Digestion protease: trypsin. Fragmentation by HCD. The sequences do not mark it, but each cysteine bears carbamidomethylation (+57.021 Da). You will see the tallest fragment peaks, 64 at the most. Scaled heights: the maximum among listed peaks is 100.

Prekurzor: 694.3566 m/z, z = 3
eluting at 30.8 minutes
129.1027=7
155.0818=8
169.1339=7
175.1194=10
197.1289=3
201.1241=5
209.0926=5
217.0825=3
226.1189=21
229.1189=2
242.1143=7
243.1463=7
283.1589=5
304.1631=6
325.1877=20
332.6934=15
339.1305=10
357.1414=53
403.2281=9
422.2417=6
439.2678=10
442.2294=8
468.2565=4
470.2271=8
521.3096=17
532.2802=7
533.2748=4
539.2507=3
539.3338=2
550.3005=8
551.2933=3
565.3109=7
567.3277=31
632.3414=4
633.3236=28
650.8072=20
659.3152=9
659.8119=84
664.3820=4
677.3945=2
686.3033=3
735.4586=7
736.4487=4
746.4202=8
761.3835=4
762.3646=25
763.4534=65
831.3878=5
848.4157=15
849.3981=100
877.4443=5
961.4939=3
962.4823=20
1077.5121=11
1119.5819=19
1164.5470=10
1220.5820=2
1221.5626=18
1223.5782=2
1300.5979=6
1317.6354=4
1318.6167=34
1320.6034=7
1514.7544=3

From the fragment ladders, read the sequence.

Precursor m/z 694.3566 at 3+ works out to 2080.048 Da neutral mass.

From a start of water plus a proton (19.018), the y ions read from the C-terminal end:
y1 175.1194: +156.1016 = R
y2 304.1631: +129.0437 = E
y3 403.2281: +99.0650 = V
y4 532.2802: +129.0521 = maybe E
y5 633.3236: +101.0434 = T
y6 762.3646: +129.0410 = E
y7 849.3981: +87.0335 = S
y8 962.4823: +113.0842 = L/I
y9 1077.5121: +115.0298 = D
y10 1164.5470: +87.0349 = S
y11 1221.5626: +57.0156 = G
y12 1318.6167: +97.0541 = P
The gap from the last y ion to the whole peptide (MH+) is 762.44, which corresponds to a gap, not read here

Take a proton (1.007) as the start and read the b series from the N-terminus:
b2 243.1463: +242.1390 = a gap that fits E + L/I, or K + N (order open)
b4 468.2565: +225.1102 = a gap that fits P + Q (order open)
b5 567.3277: +99.0712 = V
b6 664.3820: +97.0543 = P
b7 763.4534: +99.0714 = V
b? 1119.5819: +356.1285 = a gap, not read here

So far the sequence reads {242.1390}{225.1102}VPVPGSDLSET{129.0521}VER, with masses in place of the unread parts. L is written for L/I.

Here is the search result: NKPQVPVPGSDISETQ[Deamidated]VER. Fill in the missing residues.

- NK: calculated 242.138, observed 242.1390
- PQ: calculated 225.111, observed 225.1102
- Q[Deamidated]: calculated 129.043, observed 129.0521
The peptide's calculated mass is 2080.044 Da.

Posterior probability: 99%
Fragment annotation:
| m/z | ion |
|---|---|
| 175.12 | y1 +R |
| 304.16 | y2 +E |
| 403.23 | y3 +V |
| 532.28 | y4 +Q[Deamidated] |
| 633.32 | y5 +T |
| 762.36 | y6 +E |
| 849.40 | y7 +S |
| 962.48 | y8 +I |
| 1077.51 | y9 +D |
| 1164.55 | y10 +S |
| 1221.56 | y11 +G |
| 1318.62 | y12 +P |
| 659.81 | y12^2 |
| 243.15 | b2 +NK |
| 468.26 | b4 +PQ |
| 567.33 | b5 +V |
| 664.38 | b6 +P |
| 332.69 | b6^2 |
| 763.45 | b7 +V |
| 1119.58 | b11 |
| 831.39 | y7-18 |
| 1300.60 | y12-18 |
| 650.81 | y12-18^2 |
| 226.12 | b2-17 |
| 550.30 | b5-17 |
| 746.42 | b7-17 |
| 422.24 | b8-17^2 |
| 551.29 | b11-18^2 |
| 539.33 | a5 |
| 735.46 | a7 |
| 155.08 | internal PG |
| 169.13 | internal VP-28 |
| 197.13 | internal VP |
| 201.12 | internal IS |
| 217.08 | internal SE |
| 229.12 | internal DI |
| 242.11 | internal PGS |
| 325.19 | internal PQV |
| 357.14 | internal PGSD |
| 470.23 | internal PGSDI |
| 521.31 | internal PQVPV |